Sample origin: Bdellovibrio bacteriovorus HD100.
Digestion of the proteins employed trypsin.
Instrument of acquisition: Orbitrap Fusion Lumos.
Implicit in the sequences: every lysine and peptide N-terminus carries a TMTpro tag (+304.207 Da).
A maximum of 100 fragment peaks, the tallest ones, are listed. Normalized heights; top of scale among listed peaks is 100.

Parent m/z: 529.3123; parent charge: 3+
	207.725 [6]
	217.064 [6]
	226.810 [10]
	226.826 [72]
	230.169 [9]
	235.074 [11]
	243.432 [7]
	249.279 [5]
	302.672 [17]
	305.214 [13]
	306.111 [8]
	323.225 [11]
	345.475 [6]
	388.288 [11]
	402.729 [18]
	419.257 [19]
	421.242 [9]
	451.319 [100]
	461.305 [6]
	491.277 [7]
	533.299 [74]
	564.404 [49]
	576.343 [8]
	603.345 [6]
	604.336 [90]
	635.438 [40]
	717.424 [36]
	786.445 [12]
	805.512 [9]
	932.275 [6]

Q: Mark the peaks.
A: 217.064 (int(SM(ox)-H2O)); 235.074 (int(SM(ox))); 305.214 (whole tag); 306.111 (int(SM(ox)A)); 419.257 (b1); 451.319 (y1); 533.299 (b2); 564.404 (y2); 576.343 (a3); 604.336 (b3); 635.438 (y3); 717.424 (b4); 786.445 (b5-H2O); 805.512 (y5-CH4SO)

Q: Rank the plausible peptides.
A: NNALSM(ox)ALK
Confidence: firm

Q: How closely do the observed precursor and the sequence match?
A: Compared with the calculated m/z (529.3124), the error amounts to -0.2 ppm.

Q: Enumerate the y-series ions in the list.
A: y1, y2 and y3.

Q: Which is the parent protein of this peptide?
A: DUF4142 domain-containing protein (Bd0172, Q6MRB8), residues 79 to 87.

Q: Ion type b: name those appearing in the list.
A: b1, b2, b3 and b4.